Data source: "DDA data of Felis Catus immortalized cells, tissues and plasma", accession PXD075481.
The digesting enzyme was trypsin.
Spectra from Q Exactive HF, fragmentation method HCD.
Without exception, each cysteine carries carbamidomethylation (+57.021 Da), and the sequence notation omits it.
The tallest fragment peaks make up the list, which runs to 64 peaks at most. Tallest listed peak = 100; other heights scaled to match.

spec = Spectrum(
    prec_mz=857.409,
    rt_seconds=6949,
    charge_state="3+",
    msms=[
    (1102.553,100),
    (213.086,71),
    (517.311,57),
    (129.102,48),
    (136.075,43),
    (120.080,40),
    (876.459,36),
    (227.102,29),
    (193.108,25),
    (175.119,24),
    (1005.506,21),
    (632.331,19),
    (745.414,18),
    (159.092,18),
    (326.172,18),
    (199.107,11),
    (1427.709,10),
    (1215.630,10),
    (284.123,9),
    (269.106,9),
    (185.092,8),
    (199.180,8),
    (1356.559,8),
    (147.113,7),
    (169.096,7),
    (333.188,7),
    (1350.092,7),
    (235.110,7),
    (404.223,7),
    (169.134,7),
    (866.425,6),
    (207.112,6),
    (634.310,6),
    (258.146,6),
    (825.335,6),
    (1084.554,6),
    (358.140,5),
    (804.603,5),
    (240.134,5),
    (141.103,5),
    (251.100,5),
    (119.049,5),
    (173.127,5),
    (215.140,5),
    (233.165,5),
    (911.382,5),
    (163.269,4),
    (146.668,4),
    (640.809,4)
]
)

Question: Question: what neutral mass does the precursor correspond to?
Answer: Using (m/z − 1.00728) × 3, the mass is 2569.205 Da.

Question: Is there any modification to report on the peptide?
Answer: The answer is no.

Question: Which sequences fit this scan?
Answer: DYYKNGTVMAPDLPEMLDLAGTR
Posterior probability: 0.99

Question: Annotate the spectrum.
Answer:
imm. Y: 136.075
int AP-CO: 141.103
int AP: 169.096
y1: 175.119
int PD-CO: 185.092
int PE-CO: 199.107
int PD: 213.086
int PE: 227.102
int GTV-H2O: 240.134
a2: 251.100
int GTV: 258.146
int APD: 284.123
int PDL: 326.172
y3: 333.188
int PEM: 358.140
y4: 404.223
y5: 517.311
y6: 632.331
y7: 745.414
b7-NH3: 825.335
y8: 876.459
y9: 1005.506
y10-H2O: 1084.554
y10: 1102.553
y11: 1215.630
y13: 1427.709

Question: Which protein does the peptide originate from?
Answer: Microtubule-associated protein (MAP2, A0ABI7YUH5), residues 961 to 983.

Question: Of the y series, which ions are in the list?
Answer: y1, y3, y4, y5, y6, y7, y8, y9, y10, y11 and y13.

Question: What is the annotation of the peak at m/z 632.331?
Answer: Assignment for m/z 632.331: y6, i.e. the last 6 residues (DLAGTR), charge 1+.

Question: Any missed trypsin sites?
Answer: Yes, 1: after K4.